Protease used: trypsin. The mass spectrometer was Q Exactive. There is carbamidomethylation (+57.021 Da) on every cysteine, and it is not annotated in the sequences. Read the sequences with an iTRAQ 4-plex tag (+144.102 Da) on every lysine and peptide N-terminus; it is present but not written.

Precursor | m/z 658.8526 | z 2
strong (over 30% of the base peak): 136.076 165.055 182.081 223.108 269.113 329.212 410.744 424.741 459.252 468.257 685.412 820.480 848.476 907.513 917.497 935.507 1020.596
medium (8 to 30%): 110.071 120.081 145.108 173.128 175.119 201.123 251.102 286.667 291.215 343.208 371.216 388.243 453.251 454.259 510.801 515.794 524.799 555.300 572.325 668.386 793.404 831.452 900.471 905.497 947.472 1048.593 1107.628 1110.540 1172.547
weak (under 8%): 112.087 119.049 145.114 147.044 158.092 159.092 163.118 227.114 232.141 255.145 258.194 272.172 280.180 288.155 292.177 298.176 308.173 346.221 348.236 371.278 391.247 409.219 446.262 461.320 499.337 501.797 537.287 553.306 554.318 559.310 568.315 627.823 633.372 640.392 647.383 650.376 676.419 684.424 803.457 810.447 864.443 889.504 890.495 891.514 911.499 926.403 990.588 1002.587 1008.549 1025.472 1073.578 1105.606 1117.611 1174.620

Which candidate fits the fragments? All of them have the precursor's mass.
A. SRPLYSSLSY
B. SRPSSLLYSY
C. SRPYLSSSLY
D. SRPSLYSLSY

D, that is, SRPSLYSLSY. Matched b and y ions per candidate: 11 for A, 8 for B, 8 for C and 14 for D.

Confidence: very strong
Assigned peaks: 112.087 = immonium R-NH3 | 136.076 = immonium Y | 145.108 = tag ion | 173.128 = int SL-CO | 182.081 = y1 | 201.123 = int SL | 232.141 = b1 | 251.102 = y2-H2O | 269.113 = y2 | 288.155 = int SLS | 298.176 = int PSL | 343.208 = b5 2+ | 371.216 = b2-NH3 | 388.243 = b2 | 424.741 = b6 2+ | 459.252 = b7-H2O 2+ | 468.257 = b7 2+ | 515.794 = b8-H2O 2+ | 524.799 = b8 2+ | 554.318 = b4-H2O | 555.300 = b4-NH3 | 559.310 = b9-H2O 2+ | 568.315 = b9 2+ | 572.325 = b4 | 668.386 = b5-NH3 | 685.412 = b5 | 820.480 = a6 | 831.452 = b6-NH3 | 848.476 = b6 | 907.513 = a7 | 917.497 = b7-H2O | 935.507 = b7 | 1020.596 = a8 | 1048.593 = b8 | 1117.611 = b9-H2O